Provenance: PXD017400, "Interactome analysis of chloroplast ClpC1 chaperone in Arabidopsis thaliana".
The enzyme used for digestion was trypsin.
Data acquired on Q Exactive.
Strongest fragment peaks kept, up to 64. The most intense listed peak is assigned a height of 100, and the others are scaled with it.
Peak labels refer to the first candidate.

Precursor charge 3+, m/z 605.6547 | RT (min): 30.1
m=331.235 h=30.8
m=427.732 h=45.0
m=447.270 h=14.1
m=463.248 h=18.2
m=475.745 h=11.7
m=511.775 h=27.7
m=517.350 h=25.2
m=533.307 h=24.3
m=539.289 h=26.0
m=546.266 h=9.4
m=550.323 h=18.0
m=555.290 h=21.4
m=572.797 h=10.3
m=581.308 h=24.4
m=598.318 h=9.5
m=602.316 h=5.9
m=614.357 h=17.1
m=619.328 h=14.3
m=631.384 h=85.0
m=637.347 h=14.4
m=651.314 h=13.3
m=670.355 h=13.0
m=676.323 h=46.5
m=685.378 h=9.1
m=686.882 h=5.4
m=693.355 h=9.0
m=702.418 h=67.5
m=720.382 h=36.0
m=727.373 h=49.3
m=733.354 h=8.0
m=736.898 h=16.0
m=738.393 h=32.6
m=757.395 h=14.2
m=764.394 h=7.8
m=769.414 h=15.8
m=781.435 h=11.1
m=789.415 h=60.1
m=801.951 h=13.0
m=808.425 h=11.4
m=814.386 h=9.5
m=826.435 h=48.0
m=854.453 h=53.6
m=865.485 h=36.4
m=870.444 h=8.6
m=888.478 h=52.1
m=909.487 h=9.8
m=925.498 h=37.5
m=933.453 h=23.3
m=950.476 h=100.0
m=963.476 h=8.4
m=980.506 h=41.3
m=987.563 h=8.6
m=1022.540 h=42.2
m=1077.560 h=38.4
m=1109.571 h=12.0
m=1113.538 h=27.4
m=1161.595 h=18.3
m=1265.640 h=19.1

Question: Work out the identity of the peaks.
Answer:
  331.235 y_3
  631.384 y_6
  702.418 y_7
  865.485 y_8
  980.506 y_9
  1077.560 y_10
  539.289 y_10²⁺
  1265.640 y_12
  637.347 b_5
  738.393 b_6
  950.476 b_8
  475.745 b_8²⁺
  1113.538 b_9
  614.357 y_6-NH3
  963.476 y_9-NH3
  720.382 b_6-H2O

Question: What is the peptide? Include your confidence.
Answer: WILHSTPDYANSVIAK
Conf.: very high, 99%
Close rivals: -